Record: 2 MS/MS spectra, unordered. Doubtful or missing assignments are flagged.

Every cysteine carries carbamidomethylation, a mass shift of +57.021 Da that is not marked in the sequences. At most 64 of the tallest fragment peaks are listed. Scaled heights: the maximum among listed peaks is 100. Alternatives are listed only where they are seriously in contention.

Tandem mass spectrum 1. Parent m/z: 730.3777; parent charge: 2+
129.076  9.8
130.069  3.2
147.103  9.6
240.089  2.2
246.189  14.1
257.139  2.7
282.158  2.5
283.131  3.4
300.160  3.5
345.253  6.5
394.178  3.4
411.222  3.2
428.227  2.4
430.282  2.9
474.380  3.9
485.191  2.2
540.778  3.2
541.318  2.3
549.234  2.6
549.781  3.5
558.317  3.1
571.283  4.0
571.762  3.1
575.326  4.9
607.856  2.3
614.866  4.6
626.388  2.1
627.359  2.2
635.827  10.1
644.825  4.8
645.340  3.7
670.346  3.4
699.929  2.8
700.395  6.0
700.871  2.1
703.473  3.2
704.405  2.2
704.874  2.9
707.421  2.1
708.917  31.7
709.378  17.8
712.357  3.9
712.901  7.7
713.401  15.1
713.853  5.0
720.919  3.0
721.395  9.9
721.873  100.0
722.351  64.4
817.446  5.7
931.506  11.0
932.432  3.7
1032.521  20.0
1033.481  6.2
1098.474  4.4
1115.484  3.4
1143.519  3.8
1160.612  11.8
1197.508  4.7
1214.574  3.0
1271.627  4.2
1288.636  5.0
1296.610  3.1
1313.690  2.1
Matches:
1) [+43.0058]-KQQTNNQTEVVK, 90%
Formula: C59H102N20O23
Calculated mass: 1458.7427 Da
Matched intensity: 49%
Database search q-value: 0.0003
Precursor neutral mass: 1458.741 Da
Annotation:
mz,ion
246.189,y2 +VK
345.253,y3 +V
575.326,y5 +TE
817.446,y7 +NQ
931.506,y8 +N
1032.521,y9 +T
1160.612,y10 +Q
1288.636,y11 +Q
644.825,y11(2+)
300.160,b2 +[+43.0058]-KQ
428.227,b3 +Q
1115.484,b9
1214.574,b10 +V
1313.690,b11 +V
558.317,y5-17
1143.519,y10-17
1271.627,y11-17
635.827,y11-18(2+)
282.158,b2-18
283.131,b2-17
1098.474,b9-17
549.234,b9-18(2+)
1197.508,b10-17
1296.610,b11-17
721.395,precursor-18(2+)
721.873,precursor-17(2+)

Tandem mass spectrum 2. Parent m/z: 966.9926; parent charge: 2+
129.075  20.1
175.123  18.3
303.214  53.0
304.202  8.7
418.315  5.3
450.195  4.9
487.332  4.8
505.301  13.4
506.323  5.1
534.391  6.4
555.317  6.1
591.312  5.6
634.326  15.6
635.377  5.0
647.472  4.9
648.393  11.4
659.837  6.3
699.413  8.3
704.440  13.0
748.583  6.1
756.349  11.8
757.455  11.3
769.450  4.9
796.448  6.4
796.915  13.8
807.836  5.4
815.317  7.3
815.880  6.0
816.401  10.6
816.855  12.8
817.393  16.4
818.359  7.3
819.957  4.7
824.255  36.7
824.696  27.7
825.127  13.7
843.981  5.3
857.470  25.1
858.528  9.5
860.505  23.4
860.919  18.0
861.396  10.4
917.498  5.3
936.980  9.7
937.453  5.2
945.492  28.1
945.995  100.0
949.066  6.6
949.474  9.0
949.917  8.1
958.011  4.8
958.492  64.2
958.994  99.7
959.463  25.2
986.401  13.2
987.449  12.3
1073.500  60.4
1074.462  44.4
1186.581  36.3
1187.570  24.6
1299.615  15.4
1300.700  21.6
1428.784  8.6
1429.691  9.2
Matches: none found
Precursor neutral mass: 1931.971 Da

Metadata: Taxon: Homo sapiens. The proteins were cleaved with trypsin. Acquired on Orbitrap Fusion Lumos with HCD.